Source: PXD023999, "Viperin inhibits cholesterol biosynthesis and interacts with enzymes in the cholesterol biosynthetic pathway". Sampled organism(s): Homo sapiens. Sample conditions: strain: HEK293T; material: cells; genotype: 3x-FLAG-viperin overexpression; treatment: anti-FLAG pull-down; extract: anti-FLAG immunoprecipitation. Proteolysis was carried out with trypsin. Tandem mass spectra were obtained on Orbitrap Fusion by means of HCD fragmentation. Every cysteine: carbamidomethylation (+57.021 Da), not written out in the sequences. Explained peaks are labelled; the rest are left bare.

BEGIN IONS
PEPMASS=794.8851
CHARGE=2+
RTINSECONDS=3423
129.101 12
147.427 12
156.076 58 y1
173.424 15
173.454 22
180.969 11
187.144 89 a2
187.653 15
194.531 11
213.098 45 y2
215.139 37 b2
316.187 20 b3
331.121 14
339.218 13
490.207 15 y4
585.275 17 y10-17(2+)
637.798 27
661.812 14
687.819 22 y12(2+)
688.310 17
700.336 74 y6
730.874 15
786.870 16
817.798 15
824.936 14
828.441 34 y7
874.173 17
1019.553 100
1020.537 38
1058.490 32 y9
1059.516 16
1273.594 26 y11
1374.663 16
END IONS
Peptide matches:
#1 TLTSQDDKPLNYGH (99%)
Elemental formula: C68H105N19O25 | Calculated mass: 1587.7529 Da | Precursor error: +1.7 ppm | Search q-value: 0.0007 | From protein: NF-kappa-B-activating protein (NKAP, Q8N5F7) | Observed mass: 1587.756 Da | Peptide ends: one end was not made by the enzyme | Residues the ladder does not order: T1-L2, S4-Q5, P9-L10, N11-Y12